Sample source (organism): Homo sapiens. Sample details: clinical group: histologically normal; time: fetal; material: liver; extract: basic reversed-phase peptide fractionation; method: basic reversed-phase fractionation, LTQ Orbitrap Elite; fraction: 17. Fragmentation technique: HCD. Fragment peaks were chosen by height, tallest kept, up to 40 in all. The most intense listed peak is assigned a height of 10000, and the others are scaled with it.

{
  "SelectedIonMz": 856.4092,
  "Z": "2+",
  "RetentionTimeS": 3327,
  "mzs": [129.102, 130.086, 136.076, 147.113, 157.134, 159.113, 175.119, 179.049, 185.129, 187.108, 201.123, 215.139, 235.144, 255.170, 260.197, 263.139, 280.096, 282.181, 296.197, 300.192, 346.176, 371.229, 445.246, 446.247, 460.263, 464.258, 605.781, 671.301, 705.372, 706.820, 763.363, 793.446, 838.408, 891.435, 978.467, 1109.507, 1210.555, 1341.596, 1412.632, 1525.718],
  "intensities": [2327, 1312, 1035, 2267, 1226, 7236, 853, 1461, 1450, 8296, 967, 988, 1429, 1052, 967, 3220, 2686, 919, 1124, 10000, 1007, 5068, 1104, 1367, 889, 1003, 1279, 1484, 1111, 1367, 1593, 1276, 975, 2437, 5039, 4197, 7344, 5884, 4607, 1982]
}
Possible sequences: {"SVLAMTMSGEREC[Carbamidomethyl]LK": "99%"}
Mods: carbamidomethylation on C13 | Error: -3.8 ppm | Cleavages seen: 10 of 14 | Protein's organism: Homo sapiens | Precursor neutral mass: 1710.804 Da
Identified fragments:
y1-H2O	129.102
y1-NH3	130.086
y1	147.113
internal LA-CO	157.134
a2	159.113
internal LA	185.129
b2	187.108
y2	260.197
b3-H2O	282.181
b3	300.192
b4	371.229
y10++	605.781
y11++	671.301
y5	705.372
y12++	706.820
y13++	763.363
y7	891.435
y8	978.467
y9	1109.507
y10	1210.555
y11	1341.596
y12	1412.632
y13	1525.718